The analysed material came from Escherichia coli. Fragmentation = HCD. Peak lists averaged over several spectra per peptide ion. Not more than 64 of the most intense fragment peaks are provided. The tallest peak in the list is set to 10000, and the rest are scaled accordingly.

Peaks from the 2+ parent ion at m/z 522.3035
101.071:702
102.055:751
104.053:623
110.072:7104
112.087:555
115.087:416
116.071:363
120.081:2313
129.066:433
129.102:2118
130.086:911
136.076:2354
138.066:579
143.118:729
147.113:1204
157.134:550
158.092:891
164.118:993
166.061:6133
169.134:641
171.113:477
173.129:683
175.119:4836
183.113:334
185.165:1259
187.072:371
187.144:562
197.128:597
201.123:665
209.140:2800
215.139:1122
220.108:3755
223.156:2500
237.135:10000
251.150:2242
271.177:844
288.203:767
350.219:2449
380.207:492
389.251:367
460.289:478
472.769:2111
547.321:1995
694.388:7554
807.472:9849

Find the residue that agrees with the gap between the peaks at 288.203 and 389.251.
A residue mass of 101.048, that of threonine (T), matches the observed gap of 101.048.

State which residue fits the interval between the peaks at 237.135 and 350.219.
The observed gap, 113.084, agrees with the residue mass of leucine or isoleucine (L/I), 113.084.

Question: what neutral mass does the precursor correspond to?
In daltons, 1042.592, from (m/z − 1.00728) × 2.

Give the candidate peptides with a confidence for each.
VHLFSATLR
Probability correct: 99%
Lower-ranked matches: none close

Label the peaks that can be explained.
ion	m/z
b2	237.135
y7	807.472
y6	694.388
H immonium	110.072
y1	175.119
a2	209.140
internal HL-CO	223.156
b3	350.219
F immonium	120.081
internal HL	251.150
y8^2	472.769
y5	547.321
internal TL	215.139
y1-NH3	158.092
y2-NH3	271.177
y2	288.203
internal TL-H2O	197.128
internal TL-CO	187.144
R-NH3 immonium	112.087
y4	460.289
y3	389.251

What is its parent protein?
Glutathione/L-cysteine transport system ATP-binding/permease protein CydC (cydC, P23886), residues 423 to 431.